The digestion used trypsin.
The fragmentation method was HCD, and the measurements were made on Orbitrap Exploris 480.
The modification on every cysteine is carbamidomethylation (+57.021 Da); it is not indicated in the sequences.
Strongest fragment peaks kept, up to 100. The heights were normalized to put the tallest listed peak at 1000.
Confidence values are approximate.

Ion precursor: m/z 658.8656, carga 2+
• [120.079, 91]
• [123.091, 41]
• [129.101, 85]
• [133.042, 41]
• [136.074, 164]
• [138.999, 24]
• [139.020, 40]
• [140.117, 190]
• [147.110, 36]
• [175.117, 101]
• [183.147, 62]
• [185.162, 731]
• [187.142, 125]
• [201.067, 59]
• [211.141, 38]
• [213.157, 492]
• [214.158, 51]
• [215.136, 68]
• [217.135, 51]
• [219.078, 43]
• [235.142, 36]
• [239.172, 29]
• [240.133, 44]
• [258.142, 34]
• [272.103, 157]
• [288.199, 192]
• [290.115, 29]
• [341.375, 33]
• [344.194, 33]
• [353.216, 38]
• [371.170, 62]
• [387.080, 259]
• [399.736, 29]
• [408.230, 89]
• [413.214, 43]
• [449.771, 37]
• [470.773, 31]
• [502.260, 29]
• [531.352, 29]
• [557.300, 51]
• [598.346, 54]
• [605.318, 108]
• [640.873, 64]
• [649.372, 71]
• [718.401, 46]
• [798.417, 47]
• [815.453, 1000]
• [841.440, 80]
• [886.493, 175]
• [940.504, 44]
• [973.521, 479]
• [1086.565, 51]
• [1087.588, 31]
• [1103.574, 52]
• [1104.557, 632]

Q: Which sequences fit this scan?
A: VIMSAPLSTELR
Est. probability: 99%
Alternatives: -

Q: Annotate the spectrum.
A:
175.117  y1
183.147  int PL-CO
185.162  a2
201.067  int MS-H2O
211.141  int PL
213.157  b2
214.158  b2+i
219.078  int MS
272.103  int MSA-H2O
288.199  y2
290.115  int MSA
344.194  b3
408.230  y7^2
413.214  b4-H2O
502.260  b5
605.318  y5
718.401  y6
815.453  y7
886.493  y8
973.521  y9
1104.557  y10

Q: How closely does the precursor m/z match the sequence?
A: The error is -0.2 ppm, given a calculated m/z of 658.8658.